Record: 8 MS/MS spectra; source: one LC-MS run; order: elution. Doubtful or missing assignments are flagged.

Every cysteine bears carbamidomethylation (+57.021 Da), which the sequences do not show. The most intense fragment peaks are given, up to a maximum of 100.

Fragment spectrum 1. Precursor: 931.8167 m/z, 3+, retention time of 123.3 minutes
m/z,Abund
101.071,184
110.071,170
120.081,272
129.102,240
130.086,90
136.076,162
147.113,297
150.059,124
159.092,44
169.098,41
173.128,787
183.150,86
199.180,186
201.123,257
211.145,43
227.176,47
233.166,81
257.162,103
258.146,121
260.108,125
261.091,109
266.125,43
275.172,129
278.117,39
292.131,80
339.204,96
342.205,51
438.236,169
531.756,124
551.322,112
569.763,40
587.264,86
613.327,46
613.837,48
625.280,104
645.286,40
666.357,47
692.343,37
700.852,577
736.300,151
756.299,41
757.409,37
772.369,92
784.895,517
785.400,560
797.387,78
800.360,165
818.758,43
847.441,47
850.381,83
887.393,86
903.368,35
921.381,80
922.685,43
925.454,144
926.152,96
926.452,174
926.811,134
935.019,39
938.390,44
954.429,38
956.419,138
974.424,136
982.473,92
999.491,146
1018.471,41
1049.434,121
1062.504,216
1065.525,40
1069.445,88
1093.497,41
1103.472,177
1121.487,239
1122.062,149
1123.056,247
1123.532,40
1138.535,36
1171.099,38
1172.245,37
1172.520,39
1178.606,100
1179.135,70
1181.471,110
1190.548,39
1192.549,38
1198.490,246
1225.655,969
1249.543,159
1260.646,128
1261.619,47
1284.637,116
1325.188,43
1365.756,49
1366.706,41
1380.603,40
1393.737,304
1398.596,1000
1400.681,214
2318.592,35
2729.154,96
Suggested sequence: ILDINRLGQSDPAPLQHQMDIYQK
Chance of being right: 99%
Competing matches: none
Monoisotopic mass: 2792.4279 Da | Precursor mass error: +0.1 ppm | Bonds covered: 13 of 23 | Protein match: Transketolase (TKT, P29401)
Peak assignments: 1225.655 -> b11, 700.852 -> y11(2+), 785.400 -> y13(2+)+i, 784.895 -> y13(2+), 1393.737 -> b13, 147.113 -> y1, 129.102 -> y1-H2O, 1062.504 -> y8, 1400.681 -> y11, 199.180 -> a2, 101.071 -> immonium Q, 110.071 -> immonium H, 438.236 -> y3, 136.076 -> immonium Y, 1122.062 -> b20(2+), 925.454 -> y7, 275.172 -> y2, 531.756 -> y8(2+), 258.146 -> y2-NH3, 551.322 -> y4, 257.162 -> y2-H2O, 1178.606 -> b21(2+), 926.152 -> parent-NH3(3+), 339.204 -> internal-PLQ, 130.086 -> y1-NH3, 587.264 -> y9-NH3(2+), 797.387 -> y6, 342.205 -> b3, 1365.756 -> a13, 666.357 -> y5, 227.176 -> b2, 613.327 -> b11(2+), 1190.548 -> y9, 935.019 -> b17(2+), 692.343 -> y11-NH3(2+)

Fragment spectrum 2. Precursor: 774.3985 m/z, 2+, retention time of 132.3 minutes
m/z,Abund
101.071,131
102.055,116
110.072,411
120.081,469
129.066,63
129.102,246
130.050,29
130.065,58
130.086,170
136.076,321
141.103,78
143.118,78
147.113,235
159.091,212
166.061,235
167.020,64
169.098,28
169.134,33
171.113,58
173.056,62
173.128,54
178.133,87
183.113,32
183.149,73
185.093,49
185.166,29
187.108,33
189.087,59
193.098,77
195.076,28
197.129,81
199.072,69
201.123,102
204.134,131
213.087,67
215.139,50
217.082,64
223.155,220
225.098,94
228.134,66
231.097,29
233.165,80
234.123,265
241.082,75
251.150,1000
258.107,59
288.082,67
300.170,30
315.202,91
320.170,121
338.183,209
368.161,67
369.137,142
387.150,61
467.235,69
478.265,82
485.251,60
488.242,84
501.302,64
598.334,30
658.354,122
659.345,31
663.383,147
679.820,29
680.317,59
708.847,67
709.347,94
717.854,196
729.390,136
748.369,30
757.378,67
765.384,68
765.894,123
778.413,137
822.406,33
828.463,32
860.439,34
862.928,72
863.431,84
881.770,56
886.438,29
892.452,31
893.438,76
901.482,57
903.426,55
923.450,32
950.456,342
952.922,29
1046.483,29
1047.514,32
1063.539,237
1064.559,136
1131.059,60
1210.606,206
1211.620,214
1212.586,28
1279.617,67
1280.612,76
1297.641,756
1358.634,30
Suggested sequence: LHSFLGDDVFLRE
Chance of being right: 99%
Competing matches: none
Monoisotopic mass: 1546.7780 Da | Precursor mass error: +2.9 ppm | Bonds covered: 8 of 12 | Protein match: Glycogen phosphorylase, liver form (PYGL, P06737)
Peak assignments: 251.150 -> b2, 1297.641 -> y11, 120.081 -> immonium F, 110.072 -> immonium H, 950.456 -> y8, 1063.539 -> y9, 223.155 -> a2, 338.183 -> b3, 1210.606 -> y10, 717.854 -> y12(2+), 663.383 -> y5, 778.413 -> y6, 320.170 -> b3-H2O, 102.055 -> immonium E, 225.098 -> internal-HS, 709.347 -> y12-NH3(2+), 143.118 -> internal-LG-CO, 1280.612 -> y11-NH3, 893.438 -> y7, 467.235 -> b4-H2O, 765.384 -> parent-H2O(2+), 288.082 -> internal-GDD, 708.847 -> y12-H2O(2+), 173.056 -> internal-GD, 387.150 -> internal-GDDV, 485.251 -> b4, 171.113 -> internal-LG, 598.334 -> b5, 130.050 -> y1-H2O

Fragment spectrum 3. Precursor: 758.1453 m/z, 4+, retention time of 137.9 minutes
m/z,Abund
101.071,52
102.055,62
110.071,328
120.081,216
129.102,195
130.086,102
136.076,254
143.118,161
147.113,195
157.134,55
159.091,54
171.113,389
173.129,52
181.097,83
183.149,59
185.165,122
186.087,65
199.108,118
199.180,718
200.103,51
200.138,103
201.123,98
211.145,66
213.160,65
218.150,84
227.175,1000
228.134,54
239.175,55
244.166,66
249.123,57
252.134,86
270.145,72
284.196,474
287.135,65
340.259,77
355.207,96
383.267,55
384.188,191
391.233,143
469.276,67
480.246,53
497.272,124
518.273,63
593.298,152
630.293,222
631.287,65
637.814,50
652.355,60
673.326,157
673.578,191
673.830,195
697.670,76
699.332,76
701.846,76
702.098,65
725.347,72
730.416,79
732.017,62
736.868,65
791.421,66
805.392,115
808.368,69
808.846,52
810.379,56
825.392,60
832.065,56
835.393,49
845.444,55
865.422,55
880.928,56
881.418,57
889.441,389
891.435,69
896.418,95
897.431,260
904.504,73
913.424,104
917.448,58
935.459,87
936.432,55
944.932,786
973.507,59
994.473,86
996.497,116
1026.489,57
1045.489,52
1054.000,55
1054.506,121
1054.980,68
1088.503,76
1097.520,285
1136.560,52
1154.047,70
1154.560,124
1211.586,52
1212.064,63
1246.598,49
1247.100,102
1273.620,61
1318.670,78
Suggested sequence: LLLPTANISDVDPAHAQHYQDVLYHAK
Chance of being right: 99%
Competing matches: none
Monoisotopic mass: 3028.5407 Da | Precursor mass error: +3.8 ppm | Bonds covered: 19 of 26 | Protein match: Ras GTPase-activating-like protein IQGAP2 (IQGAP2, Q13576)
Peak assignments: 227.175 -> b2, 199.180 -> a2, 171.113 -> internal-PT-CO, 889.441 -> y15(2+), 110.071 -> immonium H, 1097.520 -> y19(2+), 897.431 -> y24(3+), 136.076 -> immonium Y, 129.102 -> y1-H2O, 147.113 -> y1, 673.830 -> y24(4+)+2i, 384.188 -> internal-PTAN, 673.578 -> y24(4+)+i, 673.326 -> y24(4+), 593.298 -> y15(3+), 497.272 -> internal-PTANI, 185.165 -> internal-VL-CO, 1054.506 -> y18(2+)+i, 199.108 -> internal-PT, 996.497 -> y17(2+), 805.392 -> y13(2+), 200.138 -> y2-H2O, 1247.100 -> y22(2+)+i, 130.086 -> y1-NH3, 201.123 -> y2-NH3, 355.207 -> y3, 252.134 -> internal-PTA-H2O, 218.150 -> y2, 181.097 -> internal-PT-H2O, 730.416 -> y6, 340.259 -> b3, 1088.503 -> y19-H2O(2+), 270.145 -> internal-PTA, 1154.047 -> y20(2+), 211.145 -> internal-LP, 287.135 -> internal-TAN, 736.868 -> y12(2+), 186.087 -> internal-AN, 213.160 -> internal-VL, 518.273 -> y4, 732.017 -> y19(3+), 1273.620 -> y10, 183.149 -> internal-LP-CO, 973.507 -> y8, 880.928 -> y15-NH3(2+), 845.444 -> y7, 1054.000 -> y18(2+), 228.134 -> internal-NI, 101.071 -> immonium Q, 1136.560 -> y9, 1045.489 -> y18-NH3(2+), 200.103 -> internal-AQ, 1246.598 -> y22(2+)

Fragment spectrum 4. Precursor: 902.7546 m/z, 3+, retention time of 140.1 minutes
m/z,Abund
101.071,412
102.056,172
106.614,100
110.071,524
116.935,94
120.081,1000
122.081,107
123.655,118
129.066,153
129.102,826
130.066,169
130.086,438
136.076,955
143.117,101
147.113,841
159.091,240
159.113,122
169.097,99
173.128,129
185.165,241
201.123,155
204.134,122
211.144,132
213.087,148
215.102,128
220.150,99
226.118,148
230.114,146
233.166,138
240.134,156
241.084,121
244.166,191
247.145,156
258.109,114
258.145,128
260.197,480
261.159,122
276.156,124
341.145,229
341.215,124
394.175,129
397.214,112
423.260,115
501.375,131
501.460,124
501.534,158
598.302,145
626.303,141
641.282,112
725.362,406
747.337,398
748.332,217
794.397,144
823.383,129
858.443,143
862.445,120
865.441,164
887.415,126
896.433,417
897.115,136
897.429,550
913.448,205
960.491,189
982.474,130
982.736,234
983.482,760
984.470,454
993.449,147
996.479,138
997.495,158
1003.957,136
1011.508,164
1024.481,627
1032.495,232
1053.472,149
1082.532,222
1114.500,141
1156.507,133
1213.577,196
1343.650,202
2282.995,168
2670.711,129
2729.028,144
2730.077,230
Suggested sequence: M(ox)IDHIVGNQPDQEMVSASEWYLK
Chance of being right: 90%
Competing matches: none
Monoisotopic mass: 2705.2465 Da | Precursor mass error: -1.7 ppm | Bonds covered: 10 of 22 | Protein match: 4-hydroxyphenylpyruvate dioxygenase (HPD, P32754)
Peak assignments: 136.076 -> immonium Y, 147.113 -> y1, 129.102 -> y1-H2O, 983.482 -> y8, 1024.481 -> b9, 110.071 -> immonium H, 260.197 -> y2, 130.086 -> y1-NH3, 896.433 -> b8, 101.071 -> immonium Q, 725.362 -> b6, 747.337 -> b13(2+), 159.091 -> immonium W, 341.145 -> internal-QPD, 1082.532 -> y9, 1213.577 -> y10, 960.491 -> b9-CH4SO, 102.056 -> immonium E, 240.134 -> internal-VSA-H2O, 598.302 -> y10-H2O(2+), 626.303 -> b5, 258.145 -> internal-VSA, 423.260 -> y3

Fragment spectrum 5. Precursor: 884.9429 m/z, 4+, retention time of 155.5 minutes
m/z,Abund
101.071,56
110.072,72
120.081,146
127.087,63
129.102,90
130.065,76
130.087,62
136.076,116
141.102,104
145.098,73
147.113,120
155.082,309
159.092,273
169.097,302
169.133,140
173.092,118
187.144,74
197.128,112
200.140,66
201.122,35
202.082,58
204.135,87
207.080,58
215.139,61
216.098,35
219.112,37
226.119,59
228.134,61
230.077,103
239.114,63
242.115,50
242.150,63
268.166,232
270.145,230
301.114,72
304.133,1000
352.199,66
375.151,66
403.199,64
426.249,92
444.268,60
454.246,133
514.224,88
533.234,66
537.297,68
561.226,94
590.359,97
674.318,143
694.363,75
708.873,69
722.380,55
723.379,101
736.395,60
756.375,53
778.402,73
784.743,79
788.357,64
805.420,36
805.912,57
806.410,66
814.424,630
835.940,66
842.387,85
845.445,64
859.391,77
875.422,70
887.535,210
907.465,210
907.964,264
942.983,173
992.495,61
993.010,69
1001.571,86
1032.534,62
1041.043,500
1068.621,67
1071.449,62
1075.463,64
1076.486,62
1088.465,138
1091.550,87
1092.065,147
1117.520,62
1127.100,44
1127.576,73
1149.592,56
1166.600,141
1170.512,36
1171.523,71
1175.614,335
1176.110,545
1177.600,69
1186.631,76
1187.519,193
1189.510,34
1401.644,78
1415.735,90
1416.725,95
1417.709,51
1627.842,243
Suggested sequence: ATSDWLNAN(deam)NVPATPVAWPSQEGQNPSLSSIRK
Chance of being right: 55%
Competing matches: ATSDWLNANN(deam)VPATPVAWPSQEGQNPSLSSIRK (40%)
Too few site-determining ions to place the modification firmly.
Protein match: Carbamoyl-phosphate synthase [ammonia], mitochondrial (CPS1, P31327)
Peak assignments, taking the likeliest candidate: 814.424 -> y15(2+), 1176.110 -> y22(2+)+i, 1041.043 -> y19(2+), 1175.614 -> y22(2+), 155.082 -> b2-H2O, 169.097 -> internal-PA, 159.092 -> immonium W, 907.964 -> y16(2+)+i, 1627.842 -> y15, 268.166 -> internal-VPA, 270.145 -> internal-PAT, 887.535 -> y8, 907.465 -> y16(2+), 1187.519 -> b11, 942.983 -> y17(2+), 674.318 -> b6, 1166.600 -> y22-H2O(2+), 169.133 -> internal-VP-CO, 1088.465 -> b10, 454.246 -> internal-PVAW, 147.113 -> y1, 173.092 -> b2, 197.128 -> internal-VP, 141.102 -> internal-PA-CO, 230.077 -> internal-N(deam)N, 590.359 -> y5, 561.226 -> b5, 129.102 -> y1-H2O, 1091.550 -> y20(2+), 1001.571 -> y9, 859.391 -> b8, 694.363 -> y19(3+), 145.098 -> a2, 301.114 -> internal-NAN(deam), 375.151 -> b4, 806.410 -> y15-NH3(2+)+i, 533.234 -> a5, 200.140 -> y3-NH3(2+), 788.357 -> b7, 1032.534 -> y19-NH3(2+), 130.087 -> y1-NH3, 1071.449 -> b10-NH3, 228.134 -> internal-LN, 444.268 -> y8(2+), 202.082 -> internal-N(deam)N-CO, 805.912 -> y15-NH3(2+), 101.071 -> immonium Q, 722.380 -> y13(2+), 242.115 -> b3-H2O, 1127.100 -> y21(2+), 805.420 -> y15-H2O(2+), 1170.512 -> b11-NH3, 201.122 -> internal-SL, 216.098 -> internal-SQ

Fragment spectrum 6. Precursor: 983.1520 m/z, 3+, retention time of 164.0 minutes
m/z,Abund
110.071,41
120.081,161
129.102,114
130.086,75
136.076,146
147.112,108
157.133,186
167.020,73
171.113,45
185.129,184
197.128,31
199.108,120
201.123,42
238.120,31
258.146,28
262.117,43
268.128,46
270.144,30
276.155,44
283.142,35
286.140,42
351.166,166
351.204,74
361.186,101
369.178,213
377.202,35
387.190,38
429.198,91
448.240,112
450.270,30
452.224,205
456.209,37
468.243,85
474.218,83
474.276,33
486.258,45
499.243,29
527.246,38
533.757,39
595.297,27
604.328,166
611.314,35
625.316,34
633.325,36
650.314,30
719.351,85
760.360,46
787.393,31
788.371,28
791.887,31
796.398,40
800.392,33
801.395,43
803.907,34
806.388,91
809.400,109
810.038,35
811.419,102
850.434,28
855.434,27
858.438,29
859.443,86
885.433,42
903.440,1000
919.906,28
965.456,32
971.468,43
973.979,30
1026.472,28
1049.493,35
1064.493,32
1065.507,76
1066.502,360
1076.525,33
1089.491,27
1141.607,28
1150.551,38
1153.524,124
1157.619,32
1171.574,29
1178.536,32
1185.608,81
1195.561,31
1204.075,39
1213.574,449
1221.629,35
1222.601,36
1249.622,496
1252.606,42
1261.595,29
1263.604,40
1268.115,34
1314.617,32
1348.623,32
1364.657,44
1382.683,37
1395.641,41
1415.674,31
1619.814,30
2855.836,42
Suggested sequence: ALEDLAM(ox)FRSVPTSTVFYPSDGVATEK
Chance of being right: 99%
Competing matches: none
Monoisotopic mass: 2946.4321 Da | Precursor mass error: +0.7 ppm | Bonds covered: 16 of 26 | Protein match: Transketolase (TKT, P29401)
Peak assignments: 903.440 -> y9, 1249.622 -> b11, 1213.574 -> y11, 1066.502 -> y10, 452.224 -> y9(2+), 157.133 -> a2, 185.129 -> b2, 604.328 -> y6, 120.081 -> immonium F, 136.076 -> immonium Y, 199.108 -> internal-PT, 129.102 -> y1-H2O, 448.240 -> y4, 809.400 -> b15-H2O(2+), 147.112 -> y1, 429.198 -> b4, 806.388 -> y8, 719.351 -> y7, 130.086 -> y1-NH3, 760.360 -> b7, 268.128 -> internal-PTS-H2O, 486.258 -> internal-PTSTV, 171.113 -> internal-VA, 276.155 -> y2, 801.395 -> y15(2+), 201.123 -> internal-TV, 286.140 -> internal-PTS, 885.433 -> y9-H2O, 533.757 -> y10(2+), 527.246 -> internal-PSDGVA, 1150.551 -> b10, 387.190 -> internal-PTST, 456.209 -> internal-PSDGV, 633.325 -> internal-PTSTVF, 1221.629 -> a11, 377.202 -> y3, 625.316 -> b11(2+), 1195.561 -> y11-H2O, 197.128 -> internal-VP, 258.146 -> y2-H2O, 788.371 -> y8-H2O

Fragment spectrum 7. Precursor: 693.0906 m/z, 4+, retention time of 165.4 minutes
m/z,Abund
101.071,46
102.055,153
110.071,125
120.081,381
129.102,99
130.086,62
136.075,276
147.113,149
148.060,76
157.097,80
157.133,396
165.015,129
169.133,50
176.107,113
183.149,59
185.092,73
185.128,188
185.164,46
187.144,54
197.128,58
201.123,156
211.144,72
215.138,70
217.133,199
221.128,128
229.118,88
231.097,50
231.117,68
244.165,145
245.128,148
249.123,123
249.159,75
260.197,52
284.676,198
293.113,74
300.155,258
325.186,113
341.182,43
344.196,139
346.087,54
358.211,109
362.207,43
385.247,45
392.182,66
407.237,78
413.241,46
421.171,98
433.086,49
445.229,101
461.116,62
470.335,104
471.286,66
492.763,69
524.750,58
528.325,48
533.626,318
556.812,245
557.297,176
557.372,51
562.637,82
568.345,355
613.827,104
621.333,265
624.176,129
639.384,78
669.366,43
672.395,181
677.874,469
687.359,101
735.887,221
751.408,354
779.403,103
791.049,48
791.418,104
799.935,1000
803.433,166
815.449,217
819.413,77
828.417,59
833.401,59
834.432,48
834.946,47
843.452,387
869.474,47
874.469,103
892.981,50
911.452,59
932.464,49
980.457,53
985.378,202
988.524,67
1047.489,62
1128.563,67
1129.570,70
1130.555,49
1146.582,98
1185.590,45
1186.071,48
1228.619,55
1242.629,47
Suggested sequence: FTIYDDDDVSPFLEGLEERPQRK
Chance of being right: 99%
Competing matches: none
Monoisotopic mass: 2768.3293 Da | Precursor mass error: +1.4 ppm | Bonds covered: 12 of 22 | Protein match: Proteasome subunit alpha type-1 (PSMA1, P25786)
Peak assignments: 799.935 -> y13(2+), 677.874 -> y11(2+), 843.452 -> y14(2+), 120.081 -> immonium F, 751.408 -> y12(2+), 533.626 -> y13(3+), 136.075 -> immonium Y, 621.333 -> y10(2+), 300.155 -> internal-LEG, 556.812 -> y9(2+), 985.378 -> b8, 217.133 -> internal-PF-CO, 102.055 -> immonium E, 147.113 -> y1, 245.128 -> internal-PF, 344.196 -> b3-H2O, 221.128 -> a2, 249.123 -> b2, 358.211 -> internal-PFL, 791.418 -> y13-NH3(2+), 129.102 -> y1-H2O, 562.637 -> y14(3+), 157.097 -> internal-SP-CO, 407.237 -> y6(2+), 185.092 -> internal-SP, 215.138 -> internal-TI, 392.182 -> internal-IYD, 130.086 -> y1-NH3, 461.116 -> internal-DDDD, 197.128 -> internal-TI-H2O, 346.087 -> internal-DDD, 187.144 -> internal-TI-CO, 892.981 -> y15(2+), 528.325 -> y4, 413.241 -> internal-LEGL, 101.071 -> immonium Q, 669.366 -> y11-NH3(2+), 362.207 -> b3

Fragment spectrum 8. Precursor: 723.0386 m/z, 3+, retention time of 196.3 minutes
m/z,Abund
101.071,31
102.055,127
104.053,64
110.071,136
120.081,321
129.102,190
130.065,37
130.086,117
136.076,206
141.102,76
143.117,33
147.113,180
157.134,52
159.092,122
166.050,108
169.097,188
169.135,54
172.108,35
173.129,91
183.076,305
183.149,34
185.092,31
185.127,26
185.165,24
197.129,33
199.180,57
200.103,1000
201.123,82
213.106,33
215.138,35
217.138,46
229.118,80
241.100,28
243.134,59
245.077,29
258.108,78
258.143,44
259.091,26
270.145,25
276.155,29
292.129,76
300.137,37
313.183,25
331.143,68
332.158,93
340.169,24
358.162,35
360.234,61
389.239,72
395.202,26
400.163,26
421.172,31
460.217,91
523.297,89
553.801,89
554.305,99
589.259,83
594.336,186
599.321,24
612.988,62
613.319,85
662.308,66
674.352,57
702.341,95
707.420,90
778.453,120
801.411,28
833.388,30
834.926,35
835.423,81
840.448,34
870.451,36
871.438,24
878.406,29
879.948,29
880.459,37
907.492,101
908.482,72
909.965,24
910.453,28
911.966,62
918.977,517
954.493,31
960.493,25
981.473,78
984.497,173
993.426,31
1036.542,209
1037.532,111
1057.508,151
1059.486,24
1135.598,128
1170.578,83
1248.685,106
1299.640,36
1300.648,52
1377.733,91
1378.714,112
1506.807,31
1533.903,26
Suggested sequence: AQMPAYQELVEEAIAYGRK
Chance of being right: 90%
Competing matches: none
Monoisotopic mass: 2166.0779 Da | Precursor mass error: +7.4 ppm | Bonds covered: 15 of 18 | Protein match: Transaldolase (TALDO1, P37837)
Peak assignments: 200.103 -> b2, 918.977 -> y16(2+), 183.076 -> b2-NH3, 1036.542 -> y9, 136.076 -> immonium Y, 129.102 -> y1-H2O, 169.097 -> internal-PA, 594.336 -> y5, 147.113 -> y1, 984.497 -> y17(2+), 1135.598 -> y10, 102.055 -> immonium E, 778.453 -> y7, 130.086 -> y1-NH3, 1248.685 -> y11, 907.492 -> y8, 702.341 -> internal-PAYQEL, 332.158 -> internal-PAY, 460.217 -> internal-PAYQ, 1377.733 -> y12, 707.420 -> y6, 523.297 -> y4, 613.319 -> y16(3+)+i, 589.259 -> internal-PAYQE, 201.123 -> internal-VE-CO, 229.118 -> internal-VE, 258.108 -> internal-QE, 141.102 -> internal-PA-CO, 292.129 -> internal-YQ, 331.143 -> b3, 104.053 -> immonium M, 612.988 -> y16(3+), 360.234 -> y3, 243.134 -> internal-EL, 157.134 -> internal-AI-CO, 300.137 -> internal-MPA, 870.451 -> y15(2+), 834.926 -> y14(2+), 172.108 -> a2, 215.138 -> internal-EL-CO, 358.162 -> internal-VEE, 421.172 -> internal-YQE, 101.071 -> immonium Q, 185.127 -> internal-AI, 259.091 -> internal-EE, 909.965 -> y16-H2O(2+)

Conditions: This one is from Homo sapiens. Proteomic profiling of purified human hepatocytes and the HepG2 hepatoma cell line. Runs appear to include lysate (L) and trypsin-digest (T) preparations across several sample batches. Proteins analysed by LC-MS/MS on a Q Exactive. Sample conditions: method: Q Exactive, LC-MS/MS. Ion dissociation was performed by HCD.